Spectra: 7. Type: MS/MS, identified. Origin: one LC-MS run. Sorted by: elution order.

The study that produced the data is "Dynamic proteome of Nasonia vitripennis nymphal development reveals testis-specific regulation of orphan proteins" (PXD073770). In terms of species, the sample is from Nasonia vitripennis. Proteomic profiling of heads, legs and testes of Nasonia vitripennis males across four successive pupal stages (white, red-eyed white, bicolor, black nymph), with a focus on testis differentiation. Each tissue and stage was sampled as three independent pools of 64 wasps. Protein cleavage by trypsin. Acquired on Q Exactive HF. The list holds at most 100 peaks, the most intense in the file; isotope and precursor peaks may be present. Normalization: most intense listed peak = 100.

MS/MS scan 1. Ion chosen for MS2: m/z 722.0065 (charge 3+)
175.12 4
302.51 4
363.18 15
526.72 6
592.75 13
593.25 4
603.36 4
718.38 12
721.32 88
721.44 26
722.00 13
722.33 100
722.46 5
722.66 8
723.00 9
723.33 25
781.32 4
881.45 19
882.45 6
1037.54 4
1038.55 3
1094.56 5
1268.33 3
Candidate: GTRGEHSESEGGVYDVSNKR
Match confidence: good, 90%
Formula: C87H138N30O35 | Calculated monoisotopic mass: 2162.9941 Da | Residues the ladder does not order: G1-E10, V16-K19
Assignments: y1 (175.12) | b10-H2O++ (526.72) | b12++ (592.75) | b12++ M+1 (593.25) | y5 (603.36) | y6 (718.38) | precursor+++ (722.00) | b15++ (781.32) | y7 (881.45) | y9 (1037.54) | y10 (1094.56)

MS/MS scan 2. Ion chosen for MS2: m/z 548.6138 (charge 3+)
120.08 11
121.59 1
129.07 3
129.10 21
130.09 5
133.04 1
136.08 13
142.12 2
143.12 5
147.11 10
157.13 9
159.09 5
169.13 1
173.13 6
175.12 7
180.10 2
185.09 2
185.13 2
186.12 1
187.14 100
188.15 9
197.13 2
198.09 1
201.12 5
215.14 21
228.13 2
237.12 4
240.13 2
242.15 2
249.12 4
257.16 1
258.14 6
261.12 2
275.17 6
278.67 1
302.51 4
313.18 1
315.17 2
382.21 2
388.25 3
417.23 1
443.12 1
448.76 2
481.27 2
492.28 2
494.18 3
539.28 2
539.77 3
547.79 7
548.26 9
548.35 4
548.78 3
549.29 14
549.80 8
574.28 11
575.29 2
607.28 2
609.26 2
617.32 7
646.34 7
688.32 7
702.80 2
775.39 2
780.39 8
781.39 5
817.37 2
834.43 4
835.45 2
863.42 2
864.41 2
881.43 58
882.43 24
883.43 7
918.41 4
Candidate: AIQSVVQTENPSNEK
Match confidence: good, 90%
Formula: C68H114N20O27 | Calculated monoisotopic mass: 1642.8162 Da | Protein's organism: Nasonia vitripennis | Residues the ladder does not order: A1-I2, S4-Q7, P11-E14
Assignments: y1-H2O (129.10) | y1-NH3 (130.09) | y1 (147.11) | a2 (157.13) | b2 (185.13) | y2-H2O (258.14) | b3 (313.18) | b4-H2O (382.21) | b5-H2O (481.27) | y5 (574.28) | y5 M+1 (575.29) | y6 (688.32) | y7 (817.37) | y8 (918.41)
Probably co-isolated: TITYNDIQK/2 at m/z 548.29, with b2 (215.14) | y2 (275.17) | y3 (388.25) | y5 (617.32) | y6 (780.39) | y7 (881.43)

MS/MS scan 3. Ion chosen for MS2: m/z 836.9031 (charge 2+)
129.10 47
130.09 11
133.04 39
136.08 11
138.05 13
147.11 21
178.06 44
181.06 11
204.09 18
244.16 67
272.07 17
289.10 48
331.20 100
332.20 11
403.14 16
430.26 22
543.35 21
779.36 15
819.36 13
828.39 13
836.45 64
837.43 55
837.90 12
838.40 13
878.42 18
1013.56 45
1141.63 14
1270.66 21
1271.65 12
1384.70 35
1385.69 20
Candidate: C(cam)QNEQNNLEIVSPK
Match confidence: firm, 99%
Formula: C68H113N21O26S | Calculated monoisotopic mass: 1671.7886 Da | Protein's organism: Nasonia vitripennis | Residues the ladder does not order: C1-Q2, N6-E9
Assignments: y1-H2O (129.10) | y1-NH3 (130.09) | a1 (133.04) | y1 (147.11) | y2 (244.16) | b2-NH3 (272.07) | b2 (289.10) | y3 (331.20) | y3 M+1 (332.20) | b3 (403.14) | y4 (430.26) | y5 (543.35) | precursor-NH3++ (828.39) | y9 (1013.56) | y10 (1141.63) | y11 (1270.66) | y12 (1384.70)

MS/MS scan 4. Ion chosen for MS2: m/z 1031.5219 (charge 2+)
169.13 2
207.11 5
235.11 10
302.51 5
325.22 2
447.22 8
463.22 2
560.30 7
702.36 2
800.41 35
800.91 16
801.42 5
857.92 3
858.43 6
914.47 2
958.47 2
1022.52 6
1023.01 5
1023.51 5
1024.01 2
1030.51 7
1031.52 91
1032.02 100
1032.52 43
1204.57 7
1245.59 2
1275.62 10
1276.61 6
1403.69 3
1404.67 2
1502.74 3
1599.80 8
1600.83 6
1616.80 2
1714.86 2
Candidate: AYIDPVKAEEEKELGNEK
Match confidence: firm, 99%
Formula: C90H144N22O33 | Calculated monoisotopic mass: 2061.0266 Da | Protein's organism: Nasonia vitripennis | Residues the ladder does not order: A1-Y2, P5-V6, K12-E13, G15-E17
Assignments: a2 (207.11) | b2 (235.11) | internal PVK (325.22) | y4 (447.22) | b4 (463.22) | y5 (560.30) | y12++ (702.36) | y14++ (800.41) | y14++ M+1 (800.91) | y14++ M+2 (801.42) | y15++ (857.92) | y15++ M+1 (858.43) | y16++ (914.47) | b17++ (958.47) | precursor-H2O++ (1022.52) | precursor-H2O++ M+1 (1023.01) | precursor-H2O++ M+2 (1023.51) | precursor-H2O++ M+3 (1024.01) | precursor++ (1031.52) | precursor++ M+1 (1032.02) | precursor++ M+2 (1032.52) | y10 (1204.57) | b11 (1245.59) | y11 (1275.62) | y11 M+1 (1276.61) | y12 (1403.69) | b13 (1502.74) | y14 (1599.80) | y15 (1714.86)

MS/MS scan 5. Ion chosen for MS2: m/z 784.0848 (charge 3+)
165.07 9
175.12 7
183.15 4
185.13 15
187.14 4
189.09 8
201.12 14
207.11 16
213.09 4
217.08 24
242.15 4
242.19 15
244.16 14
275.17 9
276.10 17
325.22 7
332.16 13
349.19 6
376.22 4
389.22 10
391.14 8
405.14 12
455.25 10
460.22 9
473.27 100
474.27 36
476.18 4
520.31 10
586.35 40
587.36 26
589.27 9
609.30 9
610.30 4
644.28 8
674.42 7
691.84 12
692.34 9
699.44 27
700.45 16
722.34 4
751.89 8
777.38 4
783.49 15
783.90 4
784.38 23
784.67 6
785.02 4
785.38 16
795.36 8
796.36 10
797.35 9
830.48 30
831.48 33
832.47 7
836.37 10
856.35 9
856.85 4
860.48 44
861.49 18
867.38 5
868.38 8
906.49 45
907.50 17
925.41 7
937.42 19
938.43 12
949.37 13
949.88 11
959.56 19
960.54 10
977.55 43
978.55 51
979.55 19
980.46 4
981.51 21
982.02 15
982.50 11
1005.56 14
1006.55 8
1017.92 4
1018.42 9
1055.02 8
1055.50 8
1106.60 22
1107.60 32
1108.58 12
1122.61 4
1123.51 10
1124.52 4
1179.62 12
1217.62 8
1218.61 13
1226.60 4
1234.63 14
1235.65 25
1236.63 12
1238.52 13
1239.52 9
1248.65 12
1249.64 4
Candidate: LKM(ox)PDVDKDLGYVGEAITLTR
Match confidence: firm, 99%
Formula: C103H172N26O34S | Calculated monoisotopic mass: 2349.2250 Da | Residues the ladder does not order: L1-K2, P4-L10, Y12-V13, G14-E15, A16-T20
Assignments: y1 (175.12) | b2 (242.19) | b3-CH4SO (325.22) | b3 (389.22) | y4-NH3 (473.27) | y4-NH3 M+1 (474.27) | y5-NH3 (586.35) | y5-NH3 M+1 (587.36) | y6 (674.42) | y8 (860.48) | y8 M+1 (861.49) | y19++ (1055.02) | b10-CH4SO (1107.60) | y10 (1122.61) | y11 (1179.62)
Probably co-isolated: LAM(ox)QEFMILPTGAK/2 at m/z 783.41, with b2 (185.13) | y3 (275.17) | b3 (332.16) | y4 (376.22) | b4 (460.22) | b5 (589.27) | y7 (699.44) | y9 (977.55)

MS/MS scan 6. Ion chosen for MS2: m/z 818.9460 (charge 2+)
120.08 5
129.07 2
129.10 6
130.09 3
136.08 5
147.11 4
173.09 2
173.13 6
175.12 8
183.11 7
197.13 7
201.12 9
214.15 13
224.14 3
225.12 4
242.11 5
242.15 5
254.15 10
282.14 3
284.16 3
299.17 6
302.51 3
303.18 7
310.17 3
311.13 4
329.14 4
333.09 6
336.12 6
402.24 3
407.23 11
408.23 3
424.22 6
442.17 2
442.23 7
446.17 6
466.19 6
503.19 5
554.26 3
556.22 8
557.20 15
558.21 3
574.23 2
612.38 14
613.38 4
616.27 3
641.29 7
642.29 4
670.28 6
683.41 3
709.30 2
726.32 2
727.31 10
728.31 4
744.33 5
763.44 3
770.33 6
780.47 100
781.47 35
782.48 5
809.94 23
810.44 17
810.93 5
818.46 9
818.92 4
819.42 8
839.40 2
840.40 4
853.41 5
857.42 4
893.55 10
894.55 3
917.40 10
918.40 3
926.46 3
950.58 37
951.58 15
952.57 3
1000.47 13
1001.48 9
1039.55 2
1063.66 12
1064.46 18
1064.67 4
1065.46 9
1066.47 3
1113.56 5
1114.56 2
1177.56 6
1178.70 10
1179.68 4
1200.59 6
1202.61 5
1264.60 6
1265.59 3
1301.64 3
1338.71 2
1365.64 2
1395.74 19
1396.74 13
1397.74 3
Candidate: QLGC(cam)DLGLPAPLVQR
Match confidence: firm, 99%
Formula: C71H121N21O21S | Calculated monoisotopic mass: 1635.8767 Da | Protein's organism: Nasonia vitripennis | Residues the ladder does not order: Q1-L2, P11-L12
Assignments: y1 (175.12) | a2 (214.15) | b2-H2O (224.14) | b2-NH3 (225.12) | b2 (242.15) | b3-NH3 (282.14) | b3 (299.17) | y2 (303.18) | internal GC(cam)D (333.09) | y3 (402.24) | b4-NH3 (442.17) | internal LGC(cam)D (446.17) | b5-H2O (556.22) | b5-NH3 (557.20) | b5-NH3 M+1 (558.21) | b5 (574.23) | y5 (612.38) | y5 M+1 (613.38) | b6-NH3 (670.28) | y6 (683.41) | b7-H2O (726.32) | b7-NH3 (727.31) | b7-NH3 M+1 (728.31) | b7 (744.33) | y7-NH3 (763.44) | y7 (780.47) | y7 M+1 (781.47) | y7 M+2 (782.48) | precursor-H2O++ (809.94) | precursor-H2O++ M+1 (810.44) | b8-H2O (839.40) | b8 (857.42) | y8 (893.55) | y8 M+1 (894.55) | y9 (950.58) | y9 M+1 (951.58) | y9 M+2 (952.57) | y10 (1063.66) | y11 (1178.70) | y12 (1338.71) | y13 (1395.74) | y13 M+1 (1396.74) | y13 M+2 (1397.74)

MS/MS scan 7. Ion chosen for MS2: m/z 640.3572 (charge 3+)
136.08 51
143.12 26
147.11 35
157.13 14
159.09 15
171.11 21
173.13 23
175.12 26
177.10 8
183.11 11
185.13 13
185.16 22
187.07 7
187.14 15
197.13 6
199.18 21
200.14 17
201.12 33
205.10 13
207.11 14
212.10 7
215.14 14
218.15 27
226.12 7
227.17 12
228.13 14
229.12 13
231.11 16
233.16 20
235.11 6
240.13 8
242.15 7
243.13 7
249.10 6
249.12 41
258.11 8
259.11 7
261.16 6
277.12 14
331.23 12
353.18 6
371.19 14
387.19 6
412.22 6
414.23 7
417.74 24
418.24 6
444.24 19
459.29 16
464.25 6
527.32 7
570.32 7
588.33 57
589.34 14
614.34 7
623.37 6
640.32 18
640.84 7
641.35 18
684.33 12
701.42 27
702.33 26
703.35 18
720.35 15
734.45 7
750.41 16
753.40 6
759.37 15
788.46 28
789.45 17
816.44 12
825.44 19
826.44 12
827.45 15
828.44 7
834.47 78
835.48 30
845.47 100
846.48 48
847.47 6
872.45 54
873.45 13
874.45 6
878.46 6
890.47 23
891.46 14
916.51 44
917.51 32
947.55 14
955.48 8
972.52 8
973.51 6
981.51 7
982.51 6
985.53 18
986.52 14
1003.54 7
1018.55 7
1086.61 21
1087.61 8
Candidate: EFSDKIIGLAGSIEQIAK
Match confidence: firm, 99%
Formula: C86H143N21O28 | Calculated monoisotopic mass: 1918.0411 Da | Protein's organism: Nasonia vitripennis | Residues the ladder does not order: E1-F2, S3-I6
Assignments: internal IG-CO (143.12) | y1 (147.11) | internal LA-CO (157.13) | internal IG (171.11) | internal LA (185.13) | internal II-CO (199.18) | y2-H2O (200.14) | y2-NH3 (201.12) | internal FS-CO (207.11) | internal IE-CO (215.14) | y2 (218.15) | internal II (227.17) | internal FS (235.11) | internal QI (242.15) | internal IE (243.13) | a2 (249.12) | internal EQ (258.11) | b2-H2O (259.11) | b2 (277.12) | y3 (331.23) | internal IEQ-H2O (353.18) | internal IEQ (371.19) | internal GSIE (387.19) | y8-H2O++ (414.23) | internal SDKI (444.24) | y4 (459.29) | y5-H2O (570.32) | y5 (588.33) | y5 M+1 (589.34) | y6 (701.42) | b6 (720.35) | y7 (788.46) | y7 M+1 (789.45) | y8-H2O (827.45) | y8-NH3 (828.44) | y8 (845.47) | y8 M+1 (846.48) | b8-H2O (872.45) | b8-H2O M+1 (873.45) | b8-H2O M+2 (874.45) | b17-NH3++ (878.46) | b8 (890.47) | y9 (916.51) | y9 M+1 (917.51) | b9-H2O (985.53) | b9-NH3 (986.52) | b9 (1003.54) | y11 (1086.61) | y11 M+1 (1087.61)